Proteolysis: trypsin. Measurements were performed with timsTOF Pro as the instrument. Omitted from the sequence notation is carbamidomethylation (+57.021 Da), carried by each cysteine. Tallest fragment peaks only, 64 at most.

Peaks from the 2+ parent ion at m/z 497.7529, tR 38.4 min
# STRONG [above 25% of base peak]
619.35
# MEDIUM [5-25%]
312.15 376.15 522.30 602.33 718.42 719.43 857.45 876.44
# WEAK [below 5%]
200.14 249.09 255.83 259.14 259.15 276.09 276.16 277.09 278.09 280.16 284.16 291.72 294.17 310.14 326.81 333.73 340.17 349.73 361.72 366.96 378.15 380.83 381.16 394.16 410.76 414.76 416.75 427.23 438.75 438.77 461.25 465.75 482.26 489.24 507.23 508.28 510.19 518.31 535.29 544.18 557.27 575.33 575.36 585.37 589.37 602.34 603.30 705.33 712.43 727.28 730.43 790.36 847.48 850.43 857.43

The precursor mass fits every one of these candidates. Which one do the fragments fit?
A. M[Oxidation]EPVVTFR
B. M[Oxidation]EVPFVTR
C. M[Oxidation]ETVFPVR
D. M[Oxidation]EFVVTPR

B
Ion types: b and y; matched: 4 for A, 7 for B, 4 for C and 3 for D.

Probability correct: 0.99
Identified fragments: a2 = 249.09; y2-NH3 = 259.14; y2 = 276.16; b2 = 277.09; b3 = 376.15; precursor-CH4SO++ = 465.75; precursor-NH3++ = 489.24; y4 = 522.30; y5-NH3 = 602.33; y5 = 619.35; y6 = 718.42; y7 = 847.48